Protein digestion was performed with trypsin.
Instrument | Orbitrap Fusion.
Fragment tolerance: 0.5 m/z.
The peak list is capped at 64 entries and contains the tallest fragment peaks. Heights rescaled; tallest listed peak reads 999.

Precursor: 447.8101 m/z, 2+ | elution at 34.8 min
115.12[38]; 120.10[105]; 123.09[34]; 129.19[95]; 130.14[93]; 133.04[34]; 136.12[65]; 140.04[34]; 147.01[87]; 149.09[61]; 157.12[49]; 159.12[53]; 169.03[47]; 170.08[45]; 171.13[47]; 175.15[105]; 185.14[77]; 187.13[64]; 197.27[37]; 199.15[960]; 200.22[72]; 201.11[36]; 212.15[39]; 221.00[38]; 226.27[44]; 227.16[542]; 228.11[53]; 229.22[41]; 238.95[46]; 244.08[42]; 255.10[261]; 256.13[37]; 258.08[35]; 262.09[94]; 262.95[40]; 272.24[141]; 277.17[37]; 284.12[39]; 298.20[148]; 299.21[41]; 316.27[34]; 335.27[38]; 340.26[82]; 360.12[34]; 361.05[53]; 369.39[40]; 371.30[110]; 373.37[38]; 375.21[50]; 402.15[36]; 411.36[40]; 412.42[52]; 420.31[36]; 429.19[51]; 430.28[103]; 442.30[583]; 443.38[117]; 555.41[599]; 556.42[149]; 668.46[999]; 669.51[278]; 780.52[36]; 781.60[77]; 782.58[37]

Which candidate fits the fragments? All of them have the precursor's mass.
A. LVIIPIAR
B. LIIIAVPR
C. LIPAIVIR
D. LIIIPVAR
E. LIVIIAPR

Chosen: B (LIIIAVPR).

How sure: 99%
Identified fragments: 175.15: y1; 272.24: y2; 371.30: y3; 442.30: y4; 555.41: y5; 668.46: y6; 781.60: y7; 227.16: b2; 340.26: b3; 157.12: y1-H2O; 255.10: y2-NH3; 199.15: a2; 443.38: y4 M+1; 556.42: y5 M+1; 669.51: y6 M+1; 782.58: y7 M+1